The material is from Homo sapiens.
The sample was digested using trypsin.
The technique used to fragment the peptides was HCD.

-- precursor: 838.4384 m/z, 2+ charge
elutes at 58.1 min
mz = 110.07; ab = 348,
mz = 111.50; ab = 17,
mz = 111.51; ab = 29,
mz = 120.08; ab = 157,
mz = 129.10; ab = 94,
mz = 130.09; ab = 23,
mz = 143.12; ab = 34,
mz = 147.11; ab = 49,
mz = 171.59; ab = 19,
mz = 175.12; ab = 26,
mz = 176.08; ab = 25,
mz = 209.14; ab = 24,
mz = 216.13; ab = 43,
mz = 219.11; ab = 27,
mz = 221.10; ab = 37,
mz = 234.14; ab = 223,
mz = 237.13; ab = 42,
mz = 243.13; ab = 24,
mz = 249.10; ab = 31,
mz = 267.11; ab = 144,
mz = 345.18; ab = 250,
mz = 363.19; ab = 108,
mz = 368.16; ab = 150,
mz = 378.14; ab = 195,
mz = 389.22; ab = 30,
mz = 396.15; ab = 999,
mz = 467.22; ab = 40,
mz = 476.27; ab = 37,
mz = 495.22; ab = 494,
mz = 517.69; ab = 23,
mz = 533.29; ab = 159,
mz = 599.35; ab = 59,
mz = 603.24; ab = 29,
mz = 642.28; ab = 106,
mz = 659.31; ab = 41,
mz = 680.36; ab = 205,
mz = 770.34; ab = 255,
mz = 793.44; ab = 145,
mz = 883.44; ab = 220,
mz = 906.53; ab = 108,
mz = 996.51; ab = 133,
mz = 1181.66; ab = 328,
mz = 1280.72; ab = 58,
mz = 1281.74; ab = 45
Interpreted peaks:
- imm. H, 110.07
- imm. F, 120.08
- y(1)-H2O, 129.10
- y(1)-NH3, 130.09
- y(1), 147.11
- int(HV-CO), 209.14
- y(2)-H2O, 216.13
- y(2), 234.14
- int(HV), 237.13
- int(IE), 243.13
- int(EH-H2O), 249.10
- int(EH), 267.11
- y(3)-H2O, 345.18
- y(3), 363.19
- a(3), 368.16
- b(3)-H2O, 378.14
- int(FQI), 389.22
- b(3), 396.15
- a(4), 467.22
- y(4), 476.27
- b(4), 495.22
- y(5), 533.29
- b(5), 642.28
- y(6), 680.36
- b(6), 770.34
- y(7), 793.44
- y(8), 906.53
- b(8), 996.51
- y(10), 1181.66
- y(11), 1280.72
Peptide: [Acetyl]-SEHVFQILFGIESK (confidence 98%)
Mods: acetylation on the N-terminus
Theoretical neutral mass: 1674.8617 Da
Precursor mass error: +0.3 ppm
Backbone bonds with an ion: 11 of 13
Source protein: RWD domain-containing protein 2A (RWDD2A, Q9UIY3)
Taxon: Homo sapiens
Neutral mass: 1674.862 Da